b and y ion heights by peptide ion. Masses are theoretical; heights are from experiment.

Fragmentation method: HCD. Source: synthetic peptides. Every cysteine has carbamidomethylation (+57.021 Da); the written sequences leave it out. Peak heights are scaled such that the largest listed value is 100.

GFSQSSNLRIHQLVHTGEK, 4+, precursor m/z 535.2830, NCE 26
147.1128	4	y1
205.0972	14	b2
276.1554	1	y2
292.1292	3	b3
333.1768	1	y3
434.2245	3	y4
456.2509	2	y8^2+
515.6267	1	y13^3+
524.7803	2	y9^2+
544.6374	5	y14^3+
571.2834	4	y5
573.6481	29	y15^3+
602.6517	1	b16^3+
616.3342	12	y16^3+
621.6589	1	b17^3+
645.3449	100	y17^3+
670.3519	2	y6
715.9150	1	y12^2+
772.9364	2	y13^2+
783.4359	2	y7
816.4525	3	y14^2+
859.9684	15	y15^2+
911.4945	1	y8

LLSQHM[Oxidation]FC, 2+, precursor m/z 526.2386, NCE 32
179.0485	49	y1
227.1754	40	b2
314.2074	3	b3
326.1169	10	y2
413.1545	6	y6^2+
469.6966	4	y7^2+
473.1523	15	y3
579.3250	3	b5
610.2112	53	y4
726.3604	7	b6
738.2698	5	y5
825.3018	100	y6
873.4287	5	b7
938.3859	25	y7

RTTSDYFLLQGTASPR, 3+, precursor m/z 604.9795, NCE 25
272.1717	10	y2
358.6879	7	y7^2+
359.2037	16	y3
362.6667	2	b6^2+
415.2299	11	y8^2+
430.2408	13	y4
436.2009	14	b7^2+
492.7429	38	b8^2+
531.2885	16	y5
549.2849	16	b9^2+
561.2627	6	b5
588.3100	100	y6
613.3142	2	b10^2+
641.8250	10	b11^2+
684.3513	2	y12^2+
716.3686	71	y7
724.3260	29	b6
829.4526	23	y8
871.3945	75	b7
942.5367	5	y9
984.4785	91	b8
1097.5626	23	b9

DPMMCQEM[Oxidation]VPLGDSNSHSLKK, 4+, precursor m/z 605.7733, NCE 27
147.1128	5	y1
213.0870	3	b2
275.2078	2	y2
344.1275	4	b3
428.2299	34	y12^3+
450.7485	2	y8^2+
475.1679	4	b4
536.7727	13	y10^2+
593.3148	11	y11^2+
635.1986	3	b5
641.8411	100	y12^2+
691.3754	8	y13^2+
692.9885	2	y18^3+
763.2572	7	b6
764.8931	3	y14^2+
829.4143	2	y15^2+
892.2997	10	b7
1039.3352	14	b8
1072.5382	8	y10
1138.4036	5	b9
1185.6222	2	y11

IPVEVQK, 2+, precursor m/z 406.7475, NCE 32
147.1128	10	y1
211.1441	5	b2
275.1714	13	y2
310.2125	1	b3
350.2054	100	y6^2+
374.2398	17	y3
439.2551	2	b4
503.2824	38	y4
538.3235	1	b5
602.3508	43	y5
699.4036	48	y6

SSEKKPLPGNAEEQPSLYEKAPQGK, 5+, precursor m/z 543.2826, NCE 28
147.1128	1	y1
175.0713	3	b2
204.1343	3	y2
215.1264	1	y4^2+
250.6450	1	y5^2+
304.1139	1	b3
314.6925	1	y6^2+
332.1928	1	y3
346.8575	1	b10^3+
370.5365	1	b11^3+
379.2138	1	y7^2+
385.7240	2	b7^2+
406.5557	25	y11^3+
413.5507	1	b12^3+
429.2456	10	y4
432.2089	1	b4
434.2504	1	b8^2+
456.5649	1	b13^3+
460.7455	8	y8^2+
462.7611	2	b9^2+
492.2561	1	y13^3+
499.2511	1	b14^3+
500.2827	6	y5
517.2875	9	y9^2+
519.7825	9	b10^2+
535.2703	1	y14^3+
555.3011	25	b11^2+
560.3038	2	b5
560.8035	11	y10^2+
609.3299	100	y11^2+
619.8224	33	b12^2+
628.3777	4	y6
648.3217	1	y18^3+
673.3591	2	y12^2+
684.3437	31	b13^2+
718.3673	1	y20^3+
737.8804	3	y13^2+
738.3743	2	b20^3+
748.3730	6	b14^2+
757.4203	4	y7
770.4407	3	b7
794.4043	1	b22^3+
802.4017	1	y14^2+
920.4836	4	y8
1033.5676	1	y9
1109.5950	1	b11
1120.5997	1	y10
1217.6525	1	y11

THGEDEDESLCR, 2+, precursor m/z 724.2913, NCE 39
175.1190	19	y1
239.1139	100	b2
296.1353	11	b3
335.1496	4	y2
425.1779	3	b4
448.2337	4	y3
535.2657	14	y4
540.2049	2	b5
664.3083	27	y5
673.7675	20	y11^2+
779.3352	11	y6
908.3778	13	y7
1023.4048	12	y8
1152.4474	10	y9
1209.4689	69	y10

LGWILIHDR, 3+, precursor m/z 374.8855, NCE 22
171.1128	17	b2
175.1190	9	y1
214.1060	5	y3^2+
270.6481	5	y4^2+
290.1459	6	y2
327.1901	14	y5^2+
357.1921	23	b3
383.7321	34	y6^2+
427.2048	29	y3
470.2762	10	b4
476.7718	27	y7^2+
505.2825	100	y8^2+
540.2889	40	y4
583.3602	3	b5
653.3729	68	y5
766.4570	24	y6

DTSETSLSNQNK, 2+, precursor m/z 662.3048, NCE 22
147.1128	19	y1
217.0819	74	b2
261.1557	24	y2
389.2143	13	y3
433.1565	29	b4
503.2572	42	y4
534.2042	32	b5
554.2675	42	y10^2+
590.2892	100	y5
621.2362	12	b6
703.3734	37	y6
790.4053	76	y7
891.4531	72	y8
1020.4956	23	y9
1107.5277	32	y10

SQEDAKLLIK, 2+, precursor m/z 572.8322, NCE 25
147.1128	47	y1
216.0979	100	b2
260.1969	22	y2
343.2522	1	y6^2+
345.1405	17	b3
373.2809	10	y3
386.6954	1	b7^2+
400.7657	1	y7^2+
443.2375	3	b8^2+
460.1674	7	b4
465.2870	19	y8^2+
486.3650	11	y4
499.7795	1	b9^2+
529.3162	17	y9^2+
531.2045	8	b5
614.4600	9	y5
659.2995	3	b6
685.4971	15	y6
772.3835	10	b7
800.5240	32	y7
885.4677	21	b8
929.5666	83	y8
998.5517	25	b9